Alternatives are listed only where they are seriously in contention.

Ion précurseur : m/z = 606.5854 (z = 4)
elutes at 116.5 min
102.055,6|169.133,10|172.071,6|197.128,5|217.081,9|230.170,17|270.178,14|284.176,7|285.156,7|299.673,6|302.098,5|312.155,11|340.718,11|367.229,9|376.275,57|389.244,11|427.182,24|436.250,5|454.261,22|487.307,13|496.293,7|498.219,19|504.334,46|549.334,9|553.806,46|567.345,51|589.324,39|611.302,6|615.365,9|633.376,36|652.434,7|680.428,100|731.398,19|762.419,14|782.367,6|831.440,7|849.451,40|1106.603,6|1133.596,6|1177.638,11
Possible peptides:
1) (tmt)-HSLLPVDDAINGLSEEQK(tmt) [secure]
Modified residues: a TMT 6/10/11-plex tag on the N-terminus and a TMT 6/10/11-plex tag on K18
Elemental formula: C100[13C]8H177N25[15N]2O35
Precursor error: +0.6 ppm
Backbone bonds with an ion: 15 of 17
Species: Felis catus
Order not shown by the fragments: V6-D7, N11-G12
Labelled peaks:
102.055,6 = imm(E)|169.133,10 = int(PV-CO)|172.071,6 = int(NG)|197.128,5 = int(PV)|217.081,9 = int(SE)|230.170,17 = cleaved tag|270.178,14 = ?|284.176,7 = b3++|285.156,7 = int(ING)|299.673,6 = ?|302.098,5 = int(DDA)|312.155,11 = int(PVD)|340.718,11 = b4++|367.229,9 = b1+|376.275,57 = y1+|389.244,11 = b5++|427.182,24 = int(PVDD)|436.250,5 = b2-H2O+|454.261,22 = b2+|487.307,13 = y2-NH3+|496.293,7 = b7++|498.219,19 = int(PVDDA)|504.334,46 = y2+|549.334,9 = b3-H2O+|553.806,46 = b8++|567.345,51 = b3+|589.324,39 = b9++|611.302,6 = int(PVDDAI)|615.365,9 = y3-H2O+|633.376,36 = y3+|652.434,7 = a4+|680.428,100 = b4+|731.398,19 = b12++|762.419,14 = y4+|782.367,6 = ?|831.440,7 = y5-H2O+|849.451,40 = y5+|1106.603,6 = b8+|1133.596,6 = y8+|1177.638,11 = b9+

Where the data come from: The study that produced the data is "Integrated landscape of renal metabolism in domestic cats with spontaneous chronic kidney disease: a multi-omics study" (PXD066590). Source organism: Felis catus. Sample details: material: kidney medulla. Cleaved with trypsin. Note that the instrument was Orbitrap Fusion Lumos.